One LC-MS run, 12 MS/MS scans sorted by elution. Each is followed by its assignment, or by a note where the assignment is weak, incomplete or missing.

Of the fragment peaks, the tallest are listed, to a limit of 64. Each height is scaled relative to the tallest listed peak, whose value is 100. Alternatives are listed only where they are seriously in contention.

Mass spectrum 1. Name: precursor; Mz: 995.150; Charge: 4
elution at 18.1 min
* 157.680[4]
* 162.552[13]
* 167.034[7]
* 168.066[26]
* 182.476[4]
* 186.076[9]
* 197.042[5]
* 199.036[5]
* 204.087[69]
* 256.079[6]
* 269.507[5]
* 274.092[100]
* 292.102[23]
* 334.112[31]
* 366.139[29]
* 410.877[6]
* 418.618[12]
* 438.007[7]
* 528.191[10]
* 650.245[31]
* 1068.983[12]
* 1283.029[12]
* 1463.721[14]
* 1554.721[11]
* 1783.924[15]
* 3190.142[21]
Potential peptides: no peptide assigned

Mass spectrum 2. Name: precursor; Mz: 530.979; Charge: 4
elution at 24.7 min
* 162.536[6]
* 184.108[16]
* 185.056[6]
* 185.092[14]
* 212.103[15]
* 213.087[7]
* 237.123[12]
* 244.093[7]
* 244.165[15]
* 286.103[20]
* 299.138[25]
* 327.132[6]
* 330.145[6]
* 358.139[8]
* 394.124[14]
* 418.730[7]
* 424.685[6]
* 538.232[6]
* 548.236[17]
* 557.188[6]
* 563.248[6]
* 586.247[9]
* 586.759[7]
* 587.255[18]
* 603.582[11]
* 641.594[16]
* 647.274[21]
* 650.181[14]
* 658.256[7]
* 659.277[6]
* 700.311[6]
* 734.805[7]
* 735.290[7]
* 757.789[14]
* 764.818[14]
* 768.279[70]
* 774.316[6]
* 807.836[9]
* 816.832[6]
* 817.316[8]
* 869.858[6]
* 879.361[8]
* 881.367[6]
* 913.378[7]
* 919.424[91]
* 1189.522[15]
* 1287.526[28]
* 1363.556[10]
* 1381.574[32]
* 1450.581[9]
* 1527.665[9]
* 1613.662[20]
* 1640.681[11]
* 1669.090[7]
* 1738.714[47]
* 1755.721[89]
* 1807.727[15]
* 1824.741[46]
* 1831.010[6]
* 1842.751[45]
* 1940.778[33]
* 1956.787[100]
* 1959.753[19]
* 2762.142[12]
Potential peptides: no peptide assigned

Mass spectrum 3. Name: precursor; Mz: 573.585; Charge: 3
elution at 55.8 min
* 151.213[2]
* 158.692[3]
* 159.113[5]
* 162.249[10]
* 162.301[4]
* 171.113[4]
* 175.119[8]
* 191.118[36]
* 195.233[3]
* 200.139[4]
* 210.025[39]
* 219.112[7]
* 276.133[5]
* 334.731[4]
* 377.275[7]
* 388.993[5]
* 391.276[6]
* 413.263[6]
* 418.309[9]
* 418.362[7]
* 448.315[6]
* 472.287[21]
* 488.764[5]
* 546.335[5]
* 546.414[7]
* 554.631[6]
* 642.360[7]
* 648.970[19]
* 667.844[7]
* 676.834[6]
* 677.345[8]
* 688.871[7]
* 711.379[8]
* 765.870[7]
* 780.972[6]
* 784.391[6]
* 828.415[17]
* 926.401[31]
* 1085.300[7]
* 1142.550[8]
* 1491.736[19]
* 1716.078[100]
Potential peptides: none found

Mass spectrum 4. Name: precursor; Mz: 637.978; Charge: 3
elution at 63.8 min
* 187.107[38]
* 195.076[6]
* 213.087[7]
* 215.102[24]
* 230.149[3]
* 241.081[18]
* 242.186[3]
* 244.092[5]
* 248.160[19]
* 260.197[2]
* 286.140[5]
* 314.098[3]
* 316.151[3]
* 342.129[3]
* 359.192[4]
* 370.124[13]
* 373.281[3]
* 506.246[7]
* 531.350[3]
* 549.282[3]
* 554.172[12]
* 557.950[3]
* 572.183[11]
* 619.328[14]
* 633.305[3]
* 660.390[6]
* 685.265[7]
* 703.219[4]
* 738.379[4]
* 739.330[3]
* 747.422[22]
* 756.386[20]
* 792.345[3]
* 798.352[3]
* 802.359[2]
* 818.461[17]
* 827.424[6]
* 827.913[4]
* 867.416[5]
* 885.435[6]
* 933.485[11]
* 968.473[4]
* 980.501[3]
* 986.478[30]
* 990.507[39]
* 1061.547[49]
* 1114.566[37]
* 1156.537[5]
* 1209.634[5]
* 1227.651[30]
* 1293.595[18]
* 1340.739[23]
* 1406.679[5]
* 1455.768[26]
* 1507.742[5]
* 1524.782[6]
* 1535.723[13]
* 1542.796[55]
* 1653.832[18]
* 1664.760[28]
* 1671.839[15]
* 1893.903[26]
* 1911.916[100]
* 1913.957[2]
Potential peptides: none found
Some peaks fit a peptide that may have been co-isolated: DVAGDASESALLK, charge 2, m/z 638.33; its peaks: b2 215.102 | y2 260.197 | b3 286.140 | y3 373.281 | y5 531.350 | y6 660.390 | y7 747.422 | y8 818.461 | y9 933.485 | y10 990.507 | y11 1061.547

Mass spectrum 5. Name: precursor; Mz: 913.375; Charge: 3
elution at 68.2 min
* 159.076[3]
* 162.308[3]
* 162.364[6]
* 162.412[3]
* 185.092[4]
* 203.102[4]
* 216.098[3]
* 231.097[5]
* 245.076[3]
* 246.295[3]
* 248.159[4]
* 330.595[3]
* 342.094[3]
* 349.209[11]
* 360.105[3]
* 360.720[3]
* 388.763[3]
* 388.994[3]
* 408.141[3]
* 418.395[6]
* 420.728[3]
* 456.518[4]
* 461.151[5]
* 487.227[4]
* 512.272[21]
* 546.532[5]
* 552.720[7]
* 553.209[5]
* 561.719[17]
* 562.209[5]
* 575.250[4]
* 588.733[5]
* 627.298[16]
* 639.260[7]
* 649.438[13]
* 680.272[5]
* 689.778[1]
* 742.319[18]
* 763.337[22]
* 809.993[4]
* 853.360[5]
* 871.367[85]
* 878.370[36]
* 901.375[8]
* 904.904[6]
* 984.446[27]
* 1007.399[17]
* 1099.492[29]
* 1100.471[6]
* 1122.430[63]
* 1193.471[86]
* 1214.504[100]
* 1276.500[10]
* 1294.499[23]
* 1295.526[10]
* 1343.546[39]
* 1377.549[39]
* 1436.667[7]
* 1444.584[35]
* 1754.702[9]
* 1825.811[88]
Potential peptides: none found

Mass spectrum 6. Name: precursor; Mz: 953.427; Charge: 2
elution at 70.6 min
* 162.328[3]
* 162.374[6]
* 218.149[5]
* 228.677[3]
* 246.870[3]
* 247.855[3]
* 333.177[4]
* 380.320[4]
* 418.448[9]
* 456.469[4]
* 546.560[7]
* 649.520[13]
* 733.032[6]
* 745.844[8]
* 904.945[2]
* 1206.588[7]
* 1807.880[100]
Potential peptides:
1. LGFS(ph)QSSDESDKLVDAK (prob. 50%)
2. LGFSQS(ph)SDESDKLVDAK (prob. 35%)
Peak labels (best match): y2 218.149 | y3 333.177 | y14-H3PO4^2+ 745.844 | y11 1206.588

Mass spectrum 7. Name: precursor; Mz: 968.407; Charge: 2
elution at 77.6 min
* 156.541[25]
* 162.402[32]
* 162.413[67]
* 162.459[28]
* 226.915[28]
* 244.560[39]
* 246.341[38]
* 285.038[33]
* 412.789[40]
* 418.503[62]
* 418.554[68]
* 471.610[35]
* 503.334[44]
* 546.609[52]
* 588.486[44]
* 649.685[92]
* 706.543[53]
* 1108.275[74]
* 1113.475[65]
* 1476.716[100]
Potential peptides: unidentified

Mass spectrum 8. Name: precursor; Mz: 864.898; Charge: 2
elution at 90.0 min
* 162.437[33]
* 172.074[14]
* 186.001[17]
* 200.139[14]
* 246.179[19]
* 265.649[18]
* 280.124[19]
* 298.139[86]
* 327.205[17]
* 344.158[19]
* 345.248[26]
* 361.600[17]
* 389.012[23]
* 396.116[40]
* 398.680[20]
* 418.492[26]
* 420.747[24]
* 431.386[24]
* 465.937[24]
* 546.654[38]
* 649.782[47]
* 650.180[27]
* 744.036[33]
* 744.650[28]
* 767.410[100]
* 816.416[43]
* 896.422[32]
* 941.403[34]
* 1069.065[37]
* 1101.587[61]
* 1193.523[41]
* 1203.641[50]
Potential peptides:
1. S(ph)LDMTENSNAQLVVK (prob. 75%)
Peak labels: y2 246.179 | b3-H3PO4 298.139 | y3 345.248 | b3 396.116 | y8-H2O^2+ 420.747 | y10 1101.587

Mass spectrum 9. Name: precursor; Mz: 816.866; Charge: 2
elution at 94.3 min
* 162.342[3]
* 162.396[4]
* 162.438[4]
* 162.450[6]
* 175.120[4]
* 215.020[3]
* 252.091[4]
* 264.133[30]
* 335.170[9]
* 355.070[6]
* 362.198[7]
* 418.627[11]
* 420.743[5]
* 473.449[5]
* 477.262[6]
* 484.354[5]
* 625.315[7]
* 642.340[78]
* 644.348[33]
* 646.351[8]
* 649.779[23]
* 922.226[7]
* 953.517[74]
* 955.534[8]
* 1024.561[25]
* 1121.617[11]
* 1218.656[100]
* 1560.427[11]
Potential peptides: no peptide assigned

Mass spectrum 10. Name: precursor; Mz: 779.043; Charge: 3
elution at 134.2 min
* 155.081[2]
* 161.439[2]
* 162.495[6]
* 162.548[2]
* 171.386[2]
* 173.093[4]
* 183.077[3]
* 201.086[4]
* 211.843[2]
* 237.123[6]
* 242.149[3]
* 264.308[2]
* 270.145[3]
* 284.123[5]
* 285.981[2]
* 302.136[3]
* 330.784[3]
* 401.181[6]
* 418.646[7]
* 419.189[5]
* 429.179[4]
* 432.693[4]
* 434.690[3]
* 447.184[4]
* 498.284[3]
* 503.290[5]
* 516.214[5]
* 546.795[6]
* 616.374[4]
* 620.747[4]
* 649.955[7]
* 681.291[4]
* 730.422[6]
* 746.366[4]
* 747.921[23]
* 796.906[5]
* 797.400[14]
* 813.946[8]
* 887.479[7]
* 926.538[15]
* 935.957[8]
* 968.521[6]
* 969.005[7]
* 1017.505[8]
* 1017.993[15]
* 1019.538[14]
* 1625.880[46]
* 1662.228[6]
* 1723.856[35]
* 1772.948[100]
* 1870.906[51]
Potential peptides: unassigned

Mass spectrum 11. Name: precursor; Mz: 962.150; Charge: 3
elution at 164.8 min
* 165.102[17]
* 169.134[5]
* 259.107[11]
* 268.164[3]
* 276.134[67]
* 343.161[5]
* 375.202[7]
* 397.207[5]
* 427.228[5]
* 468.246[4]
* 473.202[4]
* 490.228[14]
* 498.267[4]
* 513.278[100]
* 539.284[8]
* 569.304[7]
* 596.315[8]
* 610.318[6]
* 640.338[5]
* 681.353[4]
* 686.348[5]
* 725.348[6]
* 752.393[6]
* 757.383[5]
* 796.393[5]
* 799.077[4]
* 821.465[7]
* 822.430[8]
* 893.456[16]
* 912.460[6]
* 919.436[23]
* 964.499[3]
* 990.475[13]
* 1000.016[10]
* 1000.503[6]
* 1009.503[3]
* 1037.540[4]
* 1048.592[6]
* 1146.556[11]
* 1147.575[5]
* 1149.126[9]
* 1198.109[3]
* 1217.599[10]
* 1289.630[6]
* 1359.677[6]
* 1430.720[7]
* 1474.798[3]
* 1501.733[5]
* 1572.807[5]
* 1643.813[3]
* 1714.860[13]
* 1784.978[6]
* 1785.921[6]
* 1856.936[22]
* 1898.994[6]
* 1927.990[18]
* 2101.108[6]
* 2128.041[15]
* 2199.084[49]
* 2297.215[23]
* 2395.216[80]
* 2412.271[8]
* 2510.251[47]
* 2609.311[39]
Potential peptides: none found

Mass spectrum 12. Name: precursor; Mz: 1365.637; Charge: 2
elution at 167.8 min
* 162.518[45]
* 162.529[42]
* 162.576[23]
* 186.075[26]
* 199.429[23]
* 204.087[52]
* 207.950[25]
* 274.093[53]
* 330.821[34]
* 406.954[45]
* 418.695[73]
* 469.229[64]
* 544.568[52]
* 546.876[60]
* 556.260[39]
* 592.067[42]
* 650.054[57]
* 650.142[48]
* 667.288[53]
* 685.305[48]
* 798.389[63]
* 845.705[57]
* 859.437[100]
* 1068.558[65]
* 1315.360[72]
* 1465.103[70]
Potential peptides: unidentified

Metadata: This one is from Carassius carassius. Sample details: material: brain; extract: phosphopeptides (TiO2 enrichment). Digestion was done with trypsin. Instrument = Q Exactive.